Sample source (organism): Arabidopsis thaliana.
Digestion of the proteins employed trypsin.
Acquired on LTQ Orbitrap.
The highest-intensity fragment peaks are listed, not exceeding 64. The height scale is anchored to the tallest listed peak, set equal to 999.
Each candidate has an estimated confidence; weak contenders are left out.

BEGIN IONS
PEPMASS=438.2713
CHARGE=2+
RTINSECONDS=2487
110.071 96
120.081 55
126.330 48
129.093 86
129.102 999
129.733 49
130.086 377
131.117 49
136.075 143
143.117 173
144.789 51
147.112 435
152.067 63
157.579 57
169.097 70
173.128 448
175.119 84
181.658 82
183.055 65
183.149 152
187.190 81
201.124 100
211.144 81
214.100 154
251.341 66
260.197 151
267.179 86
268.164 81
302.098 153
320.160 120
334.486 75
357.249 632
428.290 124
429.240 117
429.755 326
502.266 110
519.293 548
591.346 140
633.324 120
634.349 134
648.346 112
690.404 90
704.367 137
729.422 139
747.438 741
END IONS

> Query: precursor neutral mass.
Result 874.528 Da; calc: (m/z − 1.00728) × 2.

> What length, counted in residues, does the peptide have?
Peptide length = 8 residues.

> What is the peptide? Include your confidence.
KGVYAPLK
Estimated confidence: 0.99

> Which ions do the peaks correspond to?
y1-H2O (129.102) | y1-NH3 (130.086) | Imm-Y (136.075) | y1 (147.112) | b2-NH3 (169.097) | int. PL-CO (183.149) | int. PL (211.144) | y2 (260.197) | b3-H2O (267.179) | b3-NH3 (268.164) | int. GVY (320.160) | y3 (357.249) | y4 (428.290) | parent-NH3 2+ (429.755) | b5-NH3 (502.266) | b5 (519.293) | y5 (591.346) | b7 (729.422) | y7 (747.438)